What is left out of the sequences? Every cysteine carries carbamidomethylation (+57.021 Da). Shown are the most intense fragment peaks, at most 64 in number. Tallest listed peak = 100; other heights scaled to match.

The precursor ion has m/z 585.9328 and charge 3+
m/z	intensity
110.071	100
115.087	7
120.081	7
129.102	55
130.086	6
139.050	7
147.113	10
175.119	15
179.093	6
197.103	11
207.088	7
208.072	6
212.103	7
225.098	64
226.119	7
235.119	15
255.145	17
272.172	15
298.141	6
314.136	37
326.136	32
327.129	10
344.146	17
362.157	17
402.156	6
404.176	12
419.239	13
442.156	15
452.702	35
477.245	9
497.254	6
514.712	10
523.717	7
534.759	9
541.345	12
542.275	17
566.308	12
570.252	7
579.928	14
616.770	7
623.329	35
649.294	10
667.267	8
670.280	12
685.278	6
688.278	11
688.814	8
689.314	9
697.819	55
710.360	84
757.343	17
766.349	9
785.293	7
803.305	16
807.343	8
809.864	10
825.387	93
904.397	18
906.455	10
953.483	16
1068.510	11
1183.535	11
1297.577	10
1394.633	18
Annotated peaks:
175.12 y1
272.17 y2
419.24 y3
566.31 y4
623.33 y5
710.36 y6
825.39 y7
953.48 y8
477.25 y8^2+
1068.51 y9
534.76 y9^2+
1183.54 y10
1297.58 y11
649.29 y11^2+
1394.63 y12
697.82 y12^2+
766.35 y13^2+
809.86 y14^2+
225.10 b2
362.16 b3
688.28 b6
803.31 b7
402.16 b7^2+
523.72 b9^2+
255.15 y2-NH3
688.81 y12-H2O^2+
757.34 y13-H2O^2+
207.09 b2-H2O
344.15 b3-H2O
785.29 b7-H2O
514.71 b9-H2O^2+
197.10 a2
579.93 p-H2O^3+
212.10 int. PN
235.12 int. HP
327.13 int. PND
442.16 int. PNDD
570.25 int. PNDDK
685.28 int. PNDDKD
110.07 immonium H
120.08 immonium F
689.31 y12-H2O^2+ isotope
Potential peptides: {"HSHPNDDKDSGFFPR": "high"}
Mods: none
Monoisotopic mass: 1754.7761 Da
Error: +0.3 ppm
Bonds covered: 14 of 14
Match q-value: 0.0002
Protein match: Anion exchange protein 3 (SLC4A3, P48751)
Taxon: Homo sapiens

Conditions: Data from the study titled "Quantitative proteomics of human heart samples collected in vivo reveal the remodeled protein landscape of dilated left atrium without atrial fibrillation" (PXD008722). The specimen is from Homo sapiens. Sample details: material: right atrium biopsy; clinical group: mitral valve regurgitation; fraction: 11. The proteins had been digested by trypsin. Precursors were fragmented using HCD; instrument: Q Exactive.